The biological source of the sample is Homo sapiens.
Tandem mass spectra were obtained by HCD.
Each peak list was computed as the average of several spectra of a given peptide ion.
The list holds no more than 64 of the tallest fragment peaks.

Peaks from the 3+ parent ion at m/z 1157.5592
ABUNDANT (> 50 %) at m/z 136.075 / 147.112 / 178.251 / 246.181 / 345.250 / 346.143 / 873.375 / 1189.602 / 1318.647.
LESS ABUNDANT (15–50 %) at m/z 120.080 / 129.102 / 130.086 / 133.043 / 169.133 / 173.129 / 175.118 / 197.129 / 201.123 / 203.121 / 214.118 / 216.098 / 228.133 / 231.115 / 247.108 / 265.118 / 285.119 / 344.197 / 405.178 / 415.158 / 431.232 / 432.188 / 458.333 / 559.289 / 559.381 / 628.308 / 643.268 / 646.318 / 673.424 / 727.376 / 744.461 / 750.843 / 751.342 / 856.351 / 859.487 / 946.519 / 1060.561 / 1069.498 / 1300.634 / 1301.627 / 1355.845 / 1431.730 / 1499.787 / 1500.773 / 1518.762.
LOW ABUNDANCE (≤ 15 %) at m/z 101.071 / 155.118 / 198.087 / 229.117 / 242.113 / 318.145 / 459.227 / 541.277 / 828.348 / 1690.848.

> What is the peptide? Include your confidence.
1. VMDINDNAPVFSQSVYTASIEENSDANTLVVK [firm, 99%]

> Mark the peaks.
1318.65 y_12 | 147.11 y_1 | 246.18 y_2 | 346.14 b_3 | 873.38 b_8 | 345.25 y_3 | 136.08 imm Y | 1189.60 y_11 | 1060.56 y_10 | 129.10 y_1-H2O | 856.35 b_8-NH3 | 201.12 internal-SI | 130.09 y_1-NH3 | 744.46 y_7 | 1518.76 y_14 | 120.08 imm F | 431.23 a_4 | 946.52 y_9 | 173.13 y_3 2+ | 559.38 y_5 | 1069.50 b_10 | 458.33 y_4 | 559.29 internal-PVFSQ | 216.10 internal-SQ | 415.16 internal-NDNA | 673.42 y_6 | 203.12 a_2 | 859.49 y_8 | 231.12 b_2 | 1431.73 y_13 | 1301.63 y_12-NH3 | 197.13 internal-PV | 247.11 internal-YT-H2O | 344.20 internal-PVF | 265.12 internal-YT | 169.13 internal-PV-CO | 646.32 internal-PVFSQS | 228.13 internal-IN | 1300.63 y_12-H2O | 459.23 b_4 | 198.09 internal-SQ-H2O | 1690.85 y_16 | 229.12 internal-DI | 318.15 a_3 | 101.07 imm Q